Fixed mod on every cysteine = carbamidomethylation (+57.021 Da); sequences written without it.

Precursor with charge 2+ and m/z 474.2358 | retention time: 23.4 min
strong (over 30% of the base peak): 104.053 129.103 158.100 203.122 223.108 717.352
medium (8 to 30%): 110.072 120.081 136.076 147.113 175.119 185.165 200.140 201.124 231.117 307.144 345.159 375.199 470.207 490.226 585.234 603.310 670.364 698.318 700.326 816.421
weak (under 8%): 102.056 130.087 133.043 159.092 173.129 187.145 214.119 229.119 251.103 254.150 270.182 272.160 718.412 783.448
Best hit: MVNLDAER
ID confidence: firm, 99%
Modified residues: none | Monoisotopic mass: 946.4542 Da | Precursor mass error: +3.0 ppm | Share of listed intensity explained: 58% | Order taken from the database: A6-E7
Fragment ions: 175.119 -> y(1) +R, 375.199 -> y(3) +AE, 490.226 -> y(4) +D, 603.310 -> y(5) +L, 717.352 -> y(6) +N, 816.421 -> y(7) +V, 231.117 -> b(2) +MV, 345.159 -> b(3) +N, 700.326 -> y(6)-NH3, 203.122 -> a(2), 201.124 -> LD-CO internal, 214.119 -> VN internal, 229.119 -> LD internal, 102.056 -> immonium E, 104.053 -> immonium M

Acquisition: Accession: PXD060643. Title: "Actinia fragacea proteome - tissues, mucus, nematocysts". Organism of origin: Actinia fragacea. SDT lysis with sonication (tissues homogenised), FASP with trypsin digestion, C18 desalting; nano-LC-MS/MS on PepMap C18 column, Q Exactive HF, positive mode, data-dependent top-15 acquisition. Sample details: extract: SDT buffer protein extract, trypsin digest. The peptides come from proteins digested with trypsin. The measurements used Q Exactive HF as the mass spectrometer and HCD for fragmentation.